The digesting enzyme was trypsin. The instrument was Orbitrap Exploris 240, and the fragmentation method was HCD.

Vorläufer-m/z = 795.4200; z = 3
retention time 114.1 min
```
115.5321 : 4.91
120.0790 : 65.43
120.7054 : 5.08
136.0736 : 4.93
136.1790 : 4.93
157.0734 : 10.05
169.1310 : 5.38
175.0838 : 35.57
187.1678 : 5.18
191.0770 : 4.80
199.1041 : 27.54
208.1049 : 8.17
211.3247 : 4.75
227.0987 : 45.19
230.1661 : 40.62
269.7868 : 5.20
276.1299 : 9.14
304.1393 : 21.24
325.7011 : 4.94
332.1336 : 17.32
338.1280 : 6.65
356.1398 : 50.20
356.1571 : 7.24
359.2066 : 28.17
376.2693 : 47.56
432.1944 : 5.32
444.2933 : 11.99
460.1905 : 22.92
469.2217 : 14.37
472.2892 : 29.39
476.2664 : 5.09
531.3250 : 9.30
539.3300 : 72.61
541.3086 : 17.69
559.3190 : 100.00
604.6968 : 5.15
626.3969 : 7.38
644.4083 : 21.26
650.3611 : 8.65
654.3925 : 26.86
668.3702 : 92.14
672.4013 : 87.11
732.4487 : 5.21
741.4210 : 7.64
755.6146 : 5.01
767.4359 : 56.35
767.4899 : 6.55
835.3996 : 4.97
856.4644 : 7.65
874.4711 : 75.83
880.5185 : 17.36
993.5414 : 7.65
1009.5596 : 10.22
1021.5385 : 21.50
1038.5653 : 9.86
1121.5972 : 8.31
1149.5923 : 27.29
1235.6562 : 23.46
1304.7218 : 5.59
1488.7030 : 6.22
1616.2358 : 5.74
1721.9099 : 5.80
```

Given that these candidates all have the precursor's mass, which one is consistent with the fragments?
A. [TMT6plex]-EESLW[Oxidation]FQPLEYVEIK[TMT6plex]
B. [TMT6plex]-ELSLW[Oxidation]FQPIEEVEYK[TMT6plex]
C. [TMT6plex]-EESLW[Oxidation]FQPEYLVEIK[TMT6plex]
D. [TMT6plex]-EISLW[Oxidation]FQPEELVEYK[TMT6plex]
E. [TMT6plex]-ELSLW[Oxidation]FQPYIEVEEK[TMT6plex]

(D)
Ion types: b and y; matched: 4 for A, 12 for B, 2 for C, 14 for D and 9 for E.

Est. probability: 90%
Marked peaks: 120.0790: immonium F | 136.0736: immonium Y | 199.1041: int PE-28 | 227.0987: int PE | 230.1661: tag ion | 276.1299: int FQ | 338.1280: int PEE-18 | 356.1398: int PEE | 359.2066: b1 | 376.2693: y1 | 444.2933: a2 | 469.2217: int PEEL | 472.2892: b2 | 531.3250: a3 | 539.3300: y2 | 541.3086: b3-18 | 559.3190: b3 | 644.4083: a4 | 650.3611: y3-18 | 654.3925: b4-18 | 668.3702: y3 | 672.4013: b4 | 767.4359: y4 | 856.4644: b5-18 | 874.4711: b5 | 880.5185: y5 | 993.5414: a6 | 1009.5596: y6 | 1021.5385: b6 | 1121.5972: a7 | 1149.5923: b7 | 1235.6562: y8